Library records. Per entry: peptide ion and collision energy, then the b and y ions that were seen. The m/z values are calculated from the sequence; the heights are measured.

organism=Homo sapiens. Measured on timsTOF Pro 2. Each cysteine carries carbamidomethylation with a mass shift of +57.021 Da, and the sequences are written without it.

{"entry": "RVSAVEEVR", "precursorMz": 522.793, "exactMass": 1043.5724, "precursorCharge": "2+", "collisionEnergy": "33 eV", "mass_to_charge": [274.187, 403.230, 642.357, 702.378, 771.400, 789.410, 870.468, 888.479], "i": [88, 60, 34, 34, 100, 75, 38, 45], "annotation": ["y2", "y3", "b6", "y6", "b7", "y7", "b8", "y8"]}

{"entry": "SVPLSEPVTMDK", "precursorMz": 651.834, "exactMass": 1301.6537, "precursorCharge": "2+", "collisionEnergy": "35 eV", "mass_to_charge": [262.140, 393.180, 494.228, 593.296, 690.349, 819.392, 906.424, 1019.508, 1116.561], "i": [34, 36, 28, 42, 78, 44, 100, 42, 37], "annotation": ["y2", "y3", "y4", "y5", "y6", "y7", "y8", "y9", "y10"]}

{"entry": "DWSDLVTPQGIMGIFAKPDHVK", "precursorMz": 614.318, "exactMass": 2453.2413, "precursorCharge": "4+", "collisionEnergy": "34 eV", "mass_to_charge": [302.114, 504.173, 595.320, 617.257, 621.837, 706.890, 723.415, 794.452, 1036.511, 1242.666, 1412.772], "i": [79, 62, 57, 24, 78, 100, 49, 51, 46, 54, 10], "annotation": ["b2", "b4", "y5", "b5", "y11(2+)", "y13(2+)", "y6", "y7", "b19(2+)", "y11", "y13"]}

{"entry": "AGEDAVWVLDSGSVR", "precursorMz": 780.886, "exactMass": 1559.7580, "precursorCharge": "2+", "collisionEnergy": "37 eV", "mass_to_charge": [373.135, 418.241, 444.173, 505.273, 543.241, 620.300, 729.320, 733.384, 828.389, 832.452, 941.473, 1018.532, 1056.500, 1117.600, 1188.637, 1303.664, 1432.707], "i": [35, 7, 53, 30, 16, 32, 32, 100, 36, 55, 26, 98, 12, 41, 16, 15, 14], "annotation": ["b4", "y4", "b5", "y5", "b6", "y6", "b7", "y7", "b8", "y8", "b9", "y9", "b10", "y10", "y11", "y12", "y13"]}

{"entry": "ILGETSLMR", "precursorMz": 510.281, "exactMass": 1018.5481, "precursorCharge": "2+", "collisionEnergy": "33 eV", "mass_to_charge": [419.243, 506.276, 601.319, 607.323, 736.366, 793.387, 906.471], "i": [44, 13, 59, 95, 47, 100, 81], "annotation": ["y3", "y4", "b6", "y5", "y6", "y7", "y8"]}

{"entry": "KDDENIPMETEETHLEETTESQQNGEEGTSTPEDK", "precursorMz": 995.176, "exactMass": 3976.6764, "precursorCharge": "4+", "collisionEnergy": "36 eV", "mass_to_charge": [391.182, 482.217, 488.235, 589.283, 632.270, 676.315, 696.300, 715.326, 716.301, 777.362, 834.384, 943.419, 963.427, 1020.939, 1071.463, 1092.469, 1149.491, 1186.508, 1358.082, 1391.592], "i": [50, 68, 100, 59, 75, 84, 49, 53, 53, 56, 38, 71, 57, 21, 80, 47, 34, 50, 71, 41], "annotation": ["y3", "y9(2+)", "y4", "y5", "y12(2+)", "y6", "y13(2+)", "b6", "b12(2+)", "y7", "y8", "b8", "y9", "b17(2+)", "b18(2+)", "y10", "y11", "b20(2+)", "b23(2+)", "y13"]}

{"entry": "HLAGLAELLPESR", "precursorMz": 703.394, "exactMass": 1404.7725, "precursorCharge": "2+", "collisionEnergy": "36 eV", "mass_to_charge": [251.150, 488.246, 492.293, 563.330, 601.330, 692.373, 714.414, 843.457, 914.494, 918.541, 1084.600, 1155.637, 1268.721], "i": [86, 39, 100, 11, 22, 20, 46, 63, 28, 76, 45, 60, 56], "annotation": ["b2", "y4", "b5", "b6", "y5", "b7", "y6", "y7", "y8", "b9", "y10", "y11", "y12"]}

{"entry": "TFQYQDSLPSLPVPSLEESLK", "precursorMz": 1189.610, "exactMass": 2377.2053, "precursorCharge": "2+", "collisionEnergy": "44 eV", "mass_to_charge": [476.271, 540.245, 605.314, 668.304, 902.483, 983.447, 1080.500, 1098.604, 1395.773], "i": [46, 61, 100, 79, 47, 69, 30, 61, 49], "annotation": ["y4", "b4", "y5", "b5", "y8", "b8", "b9", "y10", "y13"]}

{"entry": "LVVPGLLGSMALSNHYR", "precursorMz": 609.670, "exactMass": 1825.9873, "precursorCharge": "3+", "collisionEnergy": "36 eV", "mass_to_charge": [475.241, 568.269, 589.284, 676.316, 681.353, 758.390, 789.400, 860.437, 991.478, 1078.510, 1135.531, 1418.721], "i": [49, 83, 49, 100, 88, 88, 87, 49, 92, 26, 9, 22], "annotation": ["y3", "y10(2+)", "y4", "y5", "y12(2+)", "y14(2+)", "y6", "y7", "y8", "y9", "y10", "y13"]}

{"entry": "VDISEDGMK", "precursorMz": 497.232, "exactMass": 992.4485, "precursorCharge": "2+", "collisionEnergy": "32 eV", "mass_to_charge": [278.153, 335.175, 415.219, 450.202, 579.244, 666.276, 779.360, 894.387], "i": [100, 98, 82, 53, 82, 44, 72, 47], "annotation": ["y2", "y3", "b4", "y4", "y5", "y6", "y7", "y8"]}

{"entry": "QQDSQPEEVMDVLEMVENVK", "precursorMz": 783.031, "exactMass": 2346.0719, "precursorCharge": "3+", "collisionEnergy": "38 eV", "mass_to_charge": [257.124, 360.224, 459.183, 481.255, 489.267, 587.242, 588.302, 588.335, 684.295, 703.357, 719.376, 813.337, 848.418, 880.926, 942.380, 961.502, 1041.448, 1060.571, 1172.489, 1175.598, 1287.516, 1306.638, 1386.584], "i": [60, 42, 47, 42, 43, 62, 21, 100, 27, 9, 33, 46, 41, 16, 33, 28, 44, 28, 26, 10, 15, 20, 10], "annotation": ["b2", "y3", "b4", "y8(2+)", "y4", "b5", "y10(2+)", "y5", "b6", "y12(2+)", "y6", "b7", "y7", "y15(2+)", "b8", "y8", "b9", "y9", "b10", "y10", "b11", "y11", "b12"]}